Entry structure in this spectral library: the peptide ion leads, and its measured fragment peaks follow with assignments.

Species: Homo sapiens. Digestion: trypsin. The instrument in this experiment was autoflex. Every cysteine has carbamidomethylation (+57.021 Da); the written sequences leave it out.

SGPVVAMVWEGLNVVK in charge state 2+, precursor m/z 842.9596
"242.109","12" "b3"
"313.184","59" "a4"
"323.168","7" "b4-H2O"
"325.223","5"
"341.180","59" "b4"
"345.248","6" "y3"
"366.219","6"
"367.197","5"
"373.220","6"
"395.227","19"
"412.216","6"
"412.253","51" "a5"
"422.235","19" "b5-H2O"
"440.248","75" "b5"
"459.290","15" "y4"
"466.268","6"
"483.290","15" "a6"
"493.274","30" "b6-H2O"
"498.272","10" "internal PVVAM"
"511.284","61" "b6"
"543.255","10"
"545.271","10"
"549.300","5"
"566.323","8"
"572.373","6" "y5"
"597.302","9"
"597.339","9" "internal PVVAMV"
"600.283","6"
"614.327","11" "y11-H2O^2"
"624.311","12" "b7-H2O"
"629.395","51" "y6"
"642.327","45" "b7"
"648.364","8"
"654.363","7"
"659.341","7"
"676.361","11"
"682.310","6"
"699.340","8"
"699.379","6"
"709.381","13"
"713.398","14" "y13-H2O^2"
"723.384","7" "b8-H2O"
"741.395","46" "b8"
"758.403","8"
"758.437","43" "y7"
"770.929","16" "y14^2"
"771.426","33"
"787.374","6"
"796.415","28"
"799.414","10"
"799.442","5" "y15^2"
"834.445","6" "parent-NH3^2"
"844.921","19"
"899.481","7" "a9"
"909.500","31"
"927.475","23" "b9"
"944.516","100" "y8"
"1000.492","8"
"1008.572","29"
"1043.586","61" "y9"
"1174.625","60" "y10"
"1245.661","70" "y11"
"1344.732","36" "y12"
"1346.752","8"
Match confidence: 99%

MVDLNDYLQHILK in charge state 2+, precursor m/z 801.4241
"199.175","5"
"203.120","31" "a2"
"231.115","16" "b2"
"283.107","9"
"336.127","5"
"343.158","10" "internal DLN"
"346.140","100" "b3"
"431.226","17"
"458.184","11" "internal DLND"
"459.221","8" "b4"
"482.770","5"
"489.222","5"
"507.204","8"
"510.339","41" "y4"
"557.253","7"
"557.765","5"
"573.268","18" "b5"
"574.258","6"
"577.270","5"
"605.373","5"
"628.852","11" "y10^2"
"629.356","19"
"638.396","45" "y5"
"655.358","11"
"660.336","5"
"671.262","10" "b6-NH3"
"671.823","9" "b11^2"
"678.352","8"
"686.366","53" "y11^2"
"686.867","58" "y11^2 isotope"
"687.862","7"
"688.290","22" "b6"
"728.356","7" "b12^2"
"735.900","14" "y12^2"
"737.319","5"
"740.892","8"
"741.874","7"
"743.395","5"
"751.475","39" "y6"
"753.492","8"
"772.352","6"
"792.411","10" "parent-H2O^2"
"792.909","40" "parent-NH3^2"
"794.408","10"
"808.137","6"
"822.928","7"
"834.327","5" "b7-NH3"
"883.460","10"
"884.424","19"
"914.544","54" "y7"
"916.542","6"
"947.420","11" "b8-NH3"
"998.502","5"
"1012.542","5" "y8-NH3"
"1029.567","49" "y8"
"1126.593","7" "y9-NH3"
"1143.613","58" "y9"
"1226.626","6"
"1256.698","13" "y10"
"1342.647","7" "b11"
"1344.650","5"
"1354.708","7" "y11-NH3"
"1371.728","31" "y11"
"1372.710","14"
Match confidence: 99%